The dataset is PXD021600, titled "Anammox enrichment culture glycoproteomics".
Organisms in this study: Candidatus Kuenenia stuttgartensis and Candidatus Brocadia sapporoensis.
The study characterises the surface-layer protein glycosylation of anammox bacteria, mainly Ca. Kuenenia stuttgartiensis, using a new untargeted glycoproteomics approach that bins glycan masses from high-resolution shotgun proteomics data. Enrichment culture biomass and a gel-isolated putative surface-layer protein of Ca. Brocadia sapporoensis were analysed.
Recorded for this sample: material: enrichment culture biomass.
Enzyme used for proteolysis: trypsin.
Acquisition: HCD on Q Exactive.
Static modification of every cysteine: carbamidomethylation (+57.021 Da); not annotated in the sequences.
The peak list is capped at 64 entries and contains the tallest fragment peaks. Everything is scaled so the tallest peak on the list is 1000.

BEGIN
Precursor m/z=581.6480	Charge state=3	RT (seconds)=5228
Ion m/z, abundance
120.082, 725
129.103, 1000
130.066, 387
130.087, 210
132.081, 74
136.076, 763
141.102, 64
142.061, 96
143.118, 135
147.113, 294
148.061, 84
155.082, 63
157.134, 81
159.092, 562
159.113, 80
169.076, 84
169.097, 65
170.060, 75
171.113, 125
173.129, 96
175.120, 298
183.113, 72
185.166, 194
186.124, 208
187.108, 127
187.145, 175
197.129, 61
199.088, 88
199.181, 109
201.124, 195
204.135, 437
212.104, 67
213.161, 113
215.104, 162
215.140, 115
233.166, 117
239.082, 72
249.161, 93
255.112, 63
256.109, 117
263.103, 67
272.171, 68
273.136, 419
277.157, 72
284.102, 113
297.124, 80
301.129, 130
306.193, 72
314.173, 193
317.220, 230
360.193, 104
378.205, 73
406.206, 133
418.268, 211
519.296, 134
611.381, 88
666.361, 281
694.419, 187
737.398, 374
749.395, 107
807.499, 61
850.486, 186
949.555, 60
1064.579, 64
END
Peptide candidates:
#1 NWTSGKDFILYTIGK [0.90]
Chemical formula: C82H123N19O23
Matched intensity: 61%
Cleavages seen: 7 of 14
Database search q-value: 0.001
Protein's organism: Kuenenia stuttgartiensis
Residues the ladder does not order: N1-W2, T3-F8, L10-Y11
Explained peaks: 147.113 y1 | 204.135 y2 | 317.220 y3 | 159.113 y3^2 | 418.268 y4 | 694.419 y6 | 807.499 y7 | 301.129 b2 | 129.103 y1-H2O | 130.087 y1-NH3 | 186.124 y2-H2O | 187.108 y2-NH3 | 201.124 y4-NH3^2 | 284.102 b2-NH3 | 273.136 a2 | 143.118 int. IG-CO | 171.113 int. IG | 187.145 int. TI-CO | 197.129 int. TI-H2O | 215.140 int. TI | 249.161 int. LY-CO | 263.103 int. DF | 277.157 int. LY | 360.193 int. LYT-H2O | 378.205 int. LYT | 120.082 imm F | 136.076 imm Y | 159.092 imm W